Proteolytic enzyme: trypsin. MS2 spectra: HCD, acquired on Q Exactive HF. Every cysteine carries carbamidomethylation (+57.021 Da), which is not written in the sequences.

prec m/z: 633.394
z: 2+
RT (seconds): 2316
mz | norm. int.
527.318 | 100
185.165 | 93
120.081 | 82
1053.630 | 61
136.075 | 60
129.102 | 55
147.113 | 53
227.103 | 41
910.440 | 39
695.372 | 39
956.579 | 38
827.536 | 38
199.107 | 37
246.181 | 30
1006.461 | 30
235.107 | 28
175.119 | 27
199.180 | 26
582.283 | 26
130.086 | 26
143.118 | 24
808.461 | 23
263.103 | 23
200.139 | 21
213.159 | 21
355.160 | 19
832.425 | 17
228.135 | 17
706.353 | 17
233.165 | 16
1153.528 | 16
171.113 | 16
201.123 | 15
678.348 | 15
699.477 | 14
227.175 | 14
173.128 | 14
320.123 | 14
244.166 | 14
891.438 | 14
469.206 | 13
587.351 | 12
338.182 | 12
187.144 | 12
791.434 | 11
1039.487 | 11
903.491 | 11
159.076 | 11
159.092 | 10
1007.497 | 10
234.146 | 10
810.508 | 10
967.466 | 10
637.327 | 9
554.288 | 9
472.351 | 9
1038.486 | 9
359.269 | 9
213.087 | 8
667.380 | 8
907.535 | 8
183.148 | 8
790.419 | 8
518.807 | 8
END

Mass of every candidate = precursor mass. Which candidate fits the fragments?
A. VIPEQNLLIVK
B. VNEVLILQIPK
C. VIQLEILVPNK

Candidate A, VIPEQNLLIVK.

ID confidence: almost certain
Fragment matches:
129.102 y1-H2O
130.086 y1-NH3
147.113 y1
185.165 a2
213.159 b2
246.181 y2
355.160 internal PEQ
359.269 y3
469.206 internal PEQN
472.351 y4
518.807 y9-NH3++
527.318 y9++
695.372 internal PEQNLL
699.477 y6
810.508 y7-NH3
827.536 y7
907.535 b8
956.579 y8
1053.630 y9